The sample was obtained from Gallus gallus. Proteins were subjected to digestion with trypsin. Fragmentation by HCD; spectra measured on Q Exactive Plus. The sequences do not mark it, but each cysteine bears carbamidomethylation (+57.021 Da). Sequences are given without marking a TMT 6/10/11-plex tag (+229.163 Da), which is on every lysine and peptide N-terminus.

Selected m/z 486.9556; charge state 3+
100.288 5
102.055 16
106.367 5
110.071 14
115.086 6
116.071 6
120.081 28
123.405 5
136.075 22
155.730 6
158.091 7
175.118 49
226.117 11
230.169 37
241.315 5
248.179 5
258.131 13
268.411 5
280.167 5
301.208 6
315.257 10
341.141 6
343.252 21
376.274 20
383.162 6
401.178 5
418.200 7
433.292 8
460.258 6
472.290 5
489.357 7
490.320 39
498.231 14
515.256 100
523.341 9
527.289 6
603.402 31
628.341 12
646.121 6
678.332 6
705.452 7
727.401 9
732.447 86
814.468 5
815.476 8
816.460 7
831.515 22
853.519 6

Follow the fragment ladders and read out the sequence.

A neutral mass of 1457.845 Da follows from the precursor at m/z 486.9556 with charge 3+.

Start at 19.018 (water plus a proton) and follow the y series from the C-terminus:
y1 175.118: +156.100 = R
y3 418.200: +243.082 = possibly D + Q, or E + N, or G + W (order not shown)
y4 515.256: +97.056 = P
y5 628.341: +113.085 = L/I
y6 727.401: +99.060 = V
From the final y ion to the whole peptide (MH+): 731.45 = residues not identified by this step

b series read N-terminus first; origin at a proton (1.007):
b1 343.252: +342.245 = L/I with the terminal +229.16
b2 490.320: +147.068 = F
b3 603.402: +113.082 = L/I
b4 732.447: +129.045 = E
b5 831.515: +99.068 = V

Reading, N- to C-terminus: LFLEVLP{243.082}R (unresolved stretches are given as masses). L = Leu or Ile.

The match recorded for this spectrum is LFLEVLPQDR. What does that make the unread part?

243.082: QD, 243.086 by calculation
Its calculated mass is 1457.845 Da, and the precursor gives 1457.845.

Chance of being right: 0.99
Annotation:
102.06,imm. E
120.08,imm. F
158.09,y1-NH3+
175.12,y1+
226.12,internal-PQ
230.17,intact tag
258.13,y4++
315.26,a1+
343.25,b1+
401.18,y3-NH3+
418.20,y3+
490.32,b2+
498.23,y4-NH3+
515.26,y4+
603.40,b3+
628.34,y5+
727.40,y6+
732.45,b4+
831.52,b5+